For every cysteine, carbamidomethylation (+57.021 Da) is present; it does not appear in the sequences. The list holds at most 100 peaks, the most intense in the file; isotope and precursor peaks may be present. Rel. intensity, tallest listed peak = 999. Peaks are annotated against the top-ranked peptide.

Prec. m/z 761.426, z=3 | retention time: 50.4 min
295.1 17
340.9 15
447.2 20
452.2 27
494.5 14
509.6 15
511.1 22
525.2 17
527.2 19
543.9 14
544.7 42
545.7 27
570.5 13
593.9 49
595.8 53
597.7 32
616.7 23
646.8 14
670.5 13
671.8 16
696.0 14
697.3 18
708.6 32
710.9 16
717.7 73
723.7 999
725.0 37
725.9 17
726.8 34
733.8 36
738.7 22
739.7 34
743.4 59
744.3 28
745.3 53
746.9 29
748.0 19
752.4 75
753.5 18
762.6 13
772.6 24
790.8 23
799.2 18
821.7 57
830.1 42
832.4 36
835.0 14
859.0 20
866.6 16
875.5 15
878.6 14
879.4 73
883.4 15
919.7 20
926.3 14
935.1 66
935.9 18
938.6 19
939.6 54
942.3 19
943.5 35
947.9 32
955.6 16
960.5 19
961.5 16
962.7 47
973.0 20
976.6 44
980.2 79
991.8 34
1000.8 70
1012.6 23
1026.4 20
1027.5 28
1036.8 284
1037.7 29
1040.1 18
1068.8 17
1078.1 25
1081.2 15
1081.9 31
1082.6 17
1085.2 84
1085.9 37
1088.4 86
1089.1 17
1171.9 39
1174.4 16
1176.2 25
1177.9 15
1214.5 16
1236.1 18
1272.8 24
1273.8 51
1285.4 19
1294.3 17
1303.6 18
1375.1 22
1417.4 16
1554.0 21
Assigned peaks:
1088.4  y9
708.6  y12^2+
772.6  y13^2+
830.1  y14^2+
879.4  y15^2+
943.5  y16^2+
1036.8  y18^2+
1085.2  y19^2+
723.7  y19^3+
976.6  b17^2+
Peptide call: IPADQVDQLLTPIFDREAIK
Probability: 90%
Alternative assignments: none
Modifications: none
Molecular formula: C103H168N26O32
Calculated monoisotopic mass: 2281.2318 Da
Share of listed intensity explained: 41%
Protein match: Pyruvate, phosphate dikinase (Amuc_1974, B2UNS1)
Protein's organism: Akkermansia muciniphila
Precursor neutral mass: 2281.256 Da

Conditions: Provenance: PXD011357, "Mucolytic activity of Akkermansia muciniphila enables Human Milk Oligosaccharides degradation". This one is from Akkermansia muciniphila ATCC BAA-835. Sample details: strain: Muc T (ATCC BAA-835); material: cells; genotype: wild type; medium: basal medium with 0.5% purified mucin; time: 15 h. The enzyme used for digestion was trypsin. The fragmentation method was CID, and the measurements were made on LTQ Orbitrap. Fragment tolerance: 0.5 m/z.